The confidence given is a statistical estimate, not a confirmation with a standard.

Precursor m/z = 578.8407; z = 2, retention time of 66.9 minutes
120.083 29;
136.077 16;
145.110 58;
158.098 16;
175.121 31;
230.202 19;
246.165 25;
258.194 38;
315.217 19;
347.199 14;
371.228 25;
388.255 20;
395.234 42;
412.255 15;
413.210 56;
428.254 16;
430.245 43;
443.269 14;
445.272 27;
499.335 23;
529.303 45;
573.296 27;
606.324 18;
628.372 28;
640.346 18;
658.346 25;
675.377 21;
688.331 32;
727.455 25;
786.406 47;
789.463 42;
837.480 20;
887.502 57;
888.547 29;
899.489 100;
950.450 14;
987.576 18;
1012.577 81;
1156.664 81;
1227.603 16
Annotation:
  175.121 y(1) +R
  430.245 y(4) +PSA
  529.303 y(5) +V
  658.346 y(6) +E
  786.406 y(7) +Q
  899.489 y(8) +L
  258.194 b(1) +(+144.10)-L
  499.335 b(3) +LQ
  628.372 b(4) +E
  727.455 b(5) +V
  413.210 y(4)-NH3
  640.346 y(6)-H2O
  230.202 a(1)
  145.110 cleaved tag
Possible peptides:
  (+144.10)-LLQEVPSAR, very strong, 99%
Mods: an iTRAQ 4-plex tag on the N-terminus | Formula: C48[13C]3H89N14[15N]O15 | Intensity explained: 43% | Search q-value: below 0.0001 | Species: Acidithiobacillus ferrooxidans | Precursor neutral mass: 1155.667 Da | Order taken from the database: P6-A8

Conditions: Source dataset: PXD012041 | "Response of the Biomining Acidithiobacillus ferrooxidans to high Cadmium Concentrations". The analysed material came from Acidithiobacillus ferrooxidans ATCC 53993. Sample conditions: strain: ATCC 53993; material: cells; itraq mix: control (114), adapted to 100 mM CdSO4 (115), 60 min shock in 75 mM CdSO4 (116). Proteolysis was carried out with trypsin. Mass spectrometer used: TripleTOF 5600.